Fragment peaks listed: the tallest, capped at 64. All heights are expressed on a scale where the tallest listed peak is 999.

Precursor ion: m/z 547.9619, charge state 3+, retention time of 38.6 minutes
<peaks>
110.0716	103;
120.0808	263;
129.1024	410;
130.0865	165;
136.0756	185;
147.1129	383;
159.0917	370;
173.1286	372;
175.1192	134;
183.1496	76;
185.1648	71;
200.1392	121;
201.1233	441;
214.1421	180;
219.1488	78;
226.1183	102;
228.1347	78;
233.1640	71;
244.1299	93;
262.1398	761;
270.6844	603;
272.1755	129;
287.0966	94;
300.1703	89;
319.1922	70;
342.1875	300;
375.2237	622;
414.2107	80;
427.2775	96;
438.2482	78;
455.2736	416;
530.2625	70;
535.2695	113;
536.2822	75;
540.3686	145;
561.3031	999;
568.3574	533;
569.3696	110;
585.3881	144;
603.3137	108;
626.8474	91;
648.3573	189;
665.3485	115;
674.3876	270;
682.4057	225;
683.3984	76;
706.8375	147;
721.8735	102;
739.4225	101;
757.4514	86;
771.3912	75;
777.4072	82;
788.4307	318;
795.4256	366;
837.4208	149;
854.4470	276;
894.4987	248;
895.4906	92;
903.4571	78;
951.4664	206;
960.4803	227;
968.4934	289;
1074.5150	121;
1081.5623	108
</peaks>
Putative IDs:
1) ANRLLNGDNLWIDK (prob. 0.99)
Modifications: none
Theoretical neutral mass: 1640.8635 Da
Bond coverage: 11 of 13
Precursor neutral mass: 1640.864 Da
Order not shown by the fragments: A1-R3
Annotation: 129.1024 (y1-H2O), 130.0865 (y1-NH3), 147.1129 (y1), 159.0917 (imm(W)), 200.1392 (internal LN-CO), 228.1347 (internal LN), 244.1299 (y2-H2O), 262.1398 (y2), 272.1755 (internal LW-CO), 287.0966 (internal NGD), 300.1703 (internal LW), 342.1875 (b3), 375.2237 (y3), 414.2107 (internal NLW), 427.2775 (a4), 438.2482 (b4-NH3), 455.2736 (b4), 561.3031 (y4), 568.3574 (b5), 674.3876 (y5), 682.4057 (b6), 739.4225 (b7), 777.4072 (y13-NH3²⁺), 788.4307 (y6), 837.4208 (b8-NH3), 854.4470 (b8), 903.4571 (y7), 951.4664 (b9-NH3), 960.4803 (y8), 968.4934 (b9), 1074.5150 (y9)

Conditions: Conditions of this sample: run type: standard. Fragmentation was carried out by HCD. No biological sample was used; the peptides were synthesised.